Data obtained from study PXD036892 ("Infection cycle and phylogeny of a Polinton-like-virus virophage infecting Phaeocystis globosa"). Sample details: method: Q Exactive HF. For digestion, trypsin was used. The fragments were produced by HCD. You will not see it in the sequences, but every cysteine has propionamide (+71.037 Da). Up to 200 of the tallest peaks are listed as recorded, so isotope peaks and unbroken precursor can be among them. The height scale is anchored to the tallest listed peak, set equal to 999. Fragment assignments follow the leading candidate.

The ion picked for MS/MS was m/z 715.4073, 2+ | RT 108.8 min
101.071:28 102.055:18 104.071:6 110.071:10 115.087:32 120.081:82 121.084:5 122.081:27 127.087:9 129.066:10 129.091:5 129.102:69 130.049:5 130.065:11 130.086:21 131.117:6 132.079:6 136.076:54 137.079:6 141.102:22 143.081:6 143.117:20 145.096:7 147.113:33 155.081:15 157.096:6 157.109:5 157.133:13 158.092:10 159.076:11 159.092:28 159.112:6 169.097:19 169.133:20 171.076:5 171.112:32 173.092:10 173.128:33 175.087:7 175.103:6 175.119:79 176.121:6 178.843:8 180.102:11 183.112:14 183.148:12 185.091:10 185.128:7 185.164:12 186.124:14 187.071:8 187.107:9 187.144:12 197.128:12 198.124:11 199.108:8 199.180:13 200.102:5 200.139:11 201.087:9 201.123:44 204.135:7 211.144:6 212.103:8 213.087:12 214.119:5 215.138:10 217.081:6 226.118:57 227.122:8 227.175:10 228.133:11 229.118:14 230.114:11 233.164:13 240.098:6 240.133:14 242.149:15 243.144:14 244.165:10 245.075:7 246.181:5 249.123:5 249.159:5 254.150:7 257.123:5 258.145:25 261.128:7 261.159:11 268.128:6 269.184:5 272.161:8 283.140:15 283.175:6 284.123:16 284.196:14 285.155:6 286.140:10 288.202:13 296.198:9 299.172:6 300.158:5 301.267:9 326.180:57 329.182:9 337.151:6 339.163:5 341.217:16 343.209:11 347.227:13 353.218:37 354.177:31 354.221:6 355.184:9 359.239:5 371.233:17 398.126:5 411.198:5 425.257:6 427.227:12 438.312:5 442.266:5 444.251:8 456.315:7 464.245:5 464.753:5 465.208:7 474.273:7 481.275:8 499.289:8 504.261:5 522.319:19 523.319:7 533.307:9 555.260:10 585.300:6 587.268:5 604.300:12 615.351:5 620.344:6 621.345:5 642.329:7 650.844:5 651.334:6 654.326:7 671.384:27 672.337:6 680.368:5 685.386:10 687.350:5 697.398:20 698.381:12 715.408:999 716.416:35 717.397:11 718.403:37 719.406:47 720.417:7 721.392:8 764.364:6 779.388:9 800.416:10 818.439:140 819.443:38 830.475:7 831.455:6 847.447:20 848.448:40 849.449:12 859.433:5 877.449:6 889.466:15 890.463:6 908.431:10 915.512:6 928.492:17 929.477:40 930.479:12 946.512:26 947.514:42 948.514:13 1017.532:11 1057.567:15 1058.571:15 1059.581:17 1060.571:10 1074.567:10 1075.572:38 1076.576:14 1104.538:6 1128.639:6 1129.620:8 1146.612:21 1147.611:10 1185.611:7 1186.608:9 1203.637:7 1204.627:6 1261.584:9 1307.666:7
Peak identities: 147.113: y1 +K, 246.181: y2 +V, 347.227: y3 +T, 533.307: y4 +W, 620.344: y5 +S, 721.392: y6 +T, 818.439: y7 +P, 1059.581: y9 +LQ, 1146.612: y10 +S, 171.112: b2 +LG, 284.196: b3 +L, 129.102: y1-H2O, 130.086: y1-NH3, 928.492: y8-H2O, 929.477: y8-NH3, 353.218: b4-H2O, 143.117: a2, 715.408: parent++, 240.133: internal GLS-H2O, 258.145: internal GLS, 268.128: internal PTS-H2O, 286.140: internal PTS, 329.182: internal SLQ, 442.266: internal LSLQ, 672.337: internal PTSWTV, 101.071: Q immonium, 159.092: W immonium, 354.221: b4-H2O 13C, 819.443: y7 13C, 930.479: y8-NH3 13C, 1147.611: y10 13C
Best candidate: LGLSLQPTSWTVK
Posterior probability: 99%
Modified residues: none
Molecular formula: C66H108N16O19
Mass error: +1.7 ppm
Explained intensity: 44%
Backbone bonds with an ion: 10 of 12
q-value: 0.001